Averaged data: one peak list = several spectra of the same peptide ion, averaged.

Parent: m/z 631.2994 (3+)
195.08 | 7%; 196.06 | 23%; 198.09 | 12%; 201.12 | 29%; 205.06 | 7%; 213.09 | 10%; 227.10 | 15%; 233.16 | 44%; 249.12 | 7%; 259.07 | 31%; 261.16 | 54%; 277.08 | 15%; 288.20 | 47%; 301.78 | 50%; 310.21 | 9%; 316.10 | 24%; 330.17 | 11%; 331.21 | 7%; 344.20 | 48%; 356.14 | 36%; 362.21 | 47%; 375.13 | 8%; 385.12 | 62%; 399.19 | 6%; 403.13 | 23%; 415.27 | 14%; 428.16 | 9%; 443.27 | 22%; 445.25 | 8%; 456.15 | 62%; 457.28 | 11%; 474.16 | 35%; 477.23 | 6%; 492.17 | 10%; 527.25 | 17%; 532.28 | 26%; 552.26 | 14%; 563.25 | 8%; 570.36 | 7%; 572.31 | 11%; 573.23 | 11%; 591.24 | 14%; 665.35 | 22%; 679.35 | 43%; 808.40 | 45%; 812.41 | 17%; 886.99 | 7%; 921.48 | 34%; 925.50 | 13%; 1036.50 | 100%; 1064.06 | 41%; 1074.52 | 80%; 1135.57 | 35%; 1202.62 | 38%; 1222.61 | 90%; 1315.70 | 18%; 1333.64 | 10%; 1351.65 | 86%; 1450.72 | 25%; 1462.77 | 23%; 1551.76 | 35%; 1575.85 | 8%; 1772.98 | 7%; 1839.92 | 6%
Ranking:
1) LFT[Phospho]VESVDLEFSNGVR [70%]
2) LFTVES[Phospho]VDLEFSNGVR [25%]
From protein: ADP compounds hydrolase NudE (nudE, P45799) | Location: 21-36 | Organism: Escherichia coli
Annotated peaks for the first candidate:
a(2)	233.16
b(2)	261.16
y(3)	331.21
b(3)-H3PO4	344.20
int(FT[Phospho]V)	428.16
b(4)-H3PO4	443.27
y(4)	445.25
int(LEFS)	477.23
y(5)	532.28
b(5)-H3PO4	572.31
y(6)	679.35
y(7)	808.40
y(8)	921.48
y(9)	1036.50
y(10)	1135.57
y(11)	1222.61
y(12)-H2O	1333.64
y(12)	1351.65
y(13)	1450.72

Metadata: Source species: Escherichia coli. Fragmentation technique: HCD.